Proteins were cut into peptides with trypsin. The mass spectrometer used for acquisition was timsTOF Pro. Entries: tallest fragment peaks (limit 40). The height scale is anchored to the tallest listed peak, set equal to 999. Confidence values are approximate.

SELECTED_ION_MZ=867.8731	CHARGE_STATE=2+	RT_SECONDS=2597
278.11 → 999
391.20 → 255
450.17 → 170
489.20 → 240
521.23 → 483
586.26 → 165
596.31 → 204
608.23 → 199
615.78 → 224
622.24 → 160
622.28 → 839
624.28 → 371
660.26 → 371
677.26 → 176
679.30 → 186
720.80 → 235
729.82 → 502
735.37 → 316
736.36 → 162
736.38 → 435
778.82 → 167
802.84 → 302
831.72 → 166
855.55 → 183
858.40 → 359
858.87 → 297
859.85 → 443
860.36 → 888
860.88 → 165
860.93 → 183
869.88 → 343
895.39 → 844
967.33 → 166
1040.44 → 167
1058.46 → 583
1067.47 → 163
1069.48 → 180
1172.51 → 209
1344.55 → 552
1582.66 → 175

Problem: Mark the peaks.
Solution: 521.23 y5, 622.28 y6 +T, 735.37 y7 +L, 895.39 y8 +C(+57.02), 1058.46 y9 +Y, 1172.51 y10 +N, 1344.55 y12 +DG, 278.11 b2 +YN, 391.20 b3 +I, 1040.44 y9-H2O, 720.80 y13-NH3^2, 489.20 b4-NH3, 660.26 b6-NH3, 858.87 parent-H2O^2, 450.17 DGNY internal

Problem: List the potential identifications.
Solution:
  YNIDGNYC(+57.02)LTSGSDR | almost certain, 99%

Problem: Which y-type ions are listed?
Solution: y5, y6, y7, y8, y9, y10 and y12.